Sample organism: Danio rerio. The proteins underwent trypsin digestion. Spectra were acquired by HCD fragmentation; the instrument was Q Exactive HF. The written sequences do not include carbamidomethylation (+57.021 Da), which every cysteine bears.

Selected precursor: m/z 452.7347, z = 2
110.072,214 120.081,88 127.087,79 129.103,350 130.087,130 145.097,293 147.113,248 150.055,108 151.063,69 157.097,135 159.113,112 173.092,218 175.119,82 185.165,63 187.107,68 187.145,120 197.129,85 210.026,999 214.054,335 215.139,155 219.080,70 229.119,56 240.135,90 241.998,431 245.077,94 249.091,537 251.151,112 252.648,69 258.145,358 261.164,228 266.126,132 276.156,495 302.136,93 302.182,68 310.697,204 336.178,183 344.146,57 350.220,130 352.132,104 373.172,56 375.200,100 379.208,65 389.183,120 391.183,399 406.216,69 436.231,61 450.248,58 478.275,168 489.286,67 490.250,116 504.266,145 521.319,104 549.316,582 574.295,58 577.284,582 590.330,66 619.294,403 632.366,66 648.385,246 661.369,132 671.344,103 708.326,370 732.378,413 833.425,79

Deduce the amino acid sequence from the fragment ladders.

The precursor, m/z 452.7347 with charge state 2+, has neutral mass 903.455 Da.

y ions read from the C-terminal end; the starting point is water plus a proton (19.018):
y1 147.113: +128.095 = K
y2 276.156: +129.043 = E
y3 391.183: +115.027 = D
y4 504.266: +113.083 = L/I
y5 619.294: +115.028 = D
y6 732.378: +113.084 = L/I
y7 833.425: +101.047 = T
MH+ minus the last y ion: 71.04 = A

The peptide assignment is ATLDIDEK, for which the calculated mass is 903.455 Da. The steps do not tell L from I, so the letters chosen there are not shown by the ladders.

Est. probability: 99%
Peak annotations:
| m/z | ion |
|---|---|
| 147.113 | y1 +K |
| 276.156 | y2 +E |
| 391.183 | y3 +D |
| 504.266 | y4 +I |
| 619.294 | y5 +D |
| 732.378 | y6 +L |
| 833.425 | y7 +T |
| 173.092 | b2 +AT |
| 129.103 | y1-H2O |
| 130.087 | y1-NH3 |
| 258.145 | y2-H2O |
| 373.172 | y3-H2O |
| 145.097 | a2 |
| 344.146 | internal DID |
Looks chimeric with: VLHQAVMSVDEK [z=3] - b3 350.220, b4 478.275, y4 490.250, b5 549.316, y5 577.284, b6 648.385, y6 708.326